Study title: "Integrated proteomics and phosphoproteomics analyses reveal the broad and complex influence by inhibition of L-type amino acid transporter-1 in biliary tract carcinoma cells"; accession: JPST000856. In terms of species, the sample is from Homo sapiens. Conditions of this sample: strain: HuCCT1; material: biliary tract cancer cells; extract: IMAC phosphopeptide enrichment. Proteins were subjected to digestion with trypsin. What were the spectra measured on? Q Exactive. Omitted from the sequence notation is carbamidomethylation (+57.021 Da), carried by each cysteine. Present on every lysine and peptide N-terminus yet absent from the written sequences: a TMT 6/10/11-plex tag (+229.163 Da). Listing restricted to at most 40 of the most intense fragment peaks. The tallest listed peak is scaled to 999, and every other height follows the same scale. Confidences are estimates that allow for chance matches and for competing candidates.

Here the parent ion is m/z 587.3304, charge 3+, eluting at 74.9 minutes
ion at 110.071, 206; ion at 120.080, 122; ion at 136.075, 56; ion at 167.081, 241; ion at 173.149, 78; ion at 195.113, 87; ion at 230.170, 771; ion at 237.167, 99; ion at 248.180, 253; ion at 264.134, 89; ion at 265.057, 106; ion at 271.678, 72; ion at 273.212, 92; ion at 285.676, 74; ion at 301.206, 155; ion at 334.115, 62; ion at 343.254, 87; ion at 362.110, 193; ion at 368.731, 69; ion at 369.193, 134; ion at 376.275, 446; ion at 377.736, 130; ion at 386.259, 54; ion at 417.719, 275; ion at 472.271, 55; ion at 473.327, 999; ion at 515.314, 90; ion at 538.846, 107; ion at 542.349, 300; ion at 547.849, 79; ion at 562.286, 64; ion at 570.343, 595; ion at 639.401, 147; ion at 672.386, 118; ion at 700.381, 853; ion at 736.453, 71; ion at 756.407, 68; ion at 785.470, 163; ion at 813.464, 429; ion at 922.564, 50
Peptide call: AGGGDLLLPPS(ph)PK 0.99
Modifications: phosphorylation on S11 | Chemical formula: C71[13C]8H133N16[15N]2O24P | Matched intensity: 69% | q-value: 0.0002 | Protein: Brefeldin A-inhibited guanine nucleotide-exchange protein 3 (ARFGEF3, Q5TH69) | Residues: 1981-1993 | Organism: Homo sapiens | Precursor neutral mass: 1758.969 Da | Residues whose order the peaks leave open: D5-L6, P10-S11
What each peak is: 473.33 y2 | 700.38 b6 | 230.17 intact tag | 376.28 y1 | 813.46 b7 | 542.35 y3-H3PO4 | 417.72 y5(2+) | 362.11 int PPS(ph) | 785.47 a7 | 301.21 b1 | 639.40 y4-H3PO4 | 369.19 y4(2+) | 672.39 a6 | 265.06 int PS(ph) | 237.17 y2(2+) | 273.21 a1 | 195.11 int PP | 271.68 y3-H3PO4(2+) | 736.45 y5-H3PO4 | 368.73 y5-H3PO4(2+) | 472.27 b4